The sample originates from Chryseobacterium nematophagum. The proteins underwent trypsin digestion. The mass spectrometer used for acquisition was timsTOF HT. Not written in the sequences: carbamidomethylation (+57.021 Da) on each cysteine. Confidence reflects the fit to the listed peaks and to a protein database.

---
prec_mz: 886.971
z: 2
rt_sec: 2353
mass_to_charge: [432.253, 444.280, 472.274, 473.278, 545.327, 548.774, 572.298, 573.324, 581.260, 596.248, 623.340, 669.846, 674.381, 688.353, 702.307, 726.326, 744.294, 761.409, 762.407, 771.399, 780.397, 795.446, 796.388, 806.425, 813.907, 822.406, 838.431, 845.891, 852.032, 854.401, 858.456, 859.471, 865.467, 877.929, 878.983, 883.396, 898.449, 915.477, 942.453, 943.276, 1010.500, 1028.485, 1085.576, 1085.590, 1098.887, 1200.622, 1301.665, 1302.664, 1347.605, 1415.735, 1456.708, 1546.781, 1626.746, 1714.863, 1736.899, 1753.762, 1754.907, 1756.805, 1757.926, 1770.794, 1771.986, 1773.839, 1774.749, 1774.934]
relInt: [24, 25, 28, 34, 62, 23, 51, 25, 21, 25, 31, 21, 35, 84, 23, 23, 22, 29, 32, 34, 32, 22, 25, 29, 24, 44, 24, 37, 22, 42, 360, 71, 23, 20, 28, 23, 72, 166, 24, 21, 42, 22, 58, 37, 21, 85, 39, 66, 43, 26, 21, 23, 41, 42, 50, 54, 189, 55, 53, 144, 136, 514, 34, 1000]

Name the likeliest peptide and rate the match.
1) KTELTDNIPSEIDGLK (0.99)

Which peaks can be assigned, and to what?
y4 (432.253), a4 (444.280), b4 (472.274), y5 (545.327), b5 (573.324), y6 (674.381), b6 (688.353), y7 (761.409), b15^2 (813.907), y8 (858.456), b8-17 (898.449), b8 (915.477), y10 (1085.590), y11 (1200.622), y12 (1301.665), b13 (1456.708)

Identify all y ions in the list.
y4, y5, y6, y7, y8, y10, y11 and y12.

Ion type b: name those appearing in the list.
b4, b5, b6, b8, b13 and b15.

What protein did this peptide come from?
Uncharacterized protein (D1632_12495, A0A3M7L8U1), residues 31 to 46.

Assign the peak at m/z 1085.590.
That's y10 at m/z 1085.590, in other words the last 10 residues (NIPSEIDGLK), charge 1+.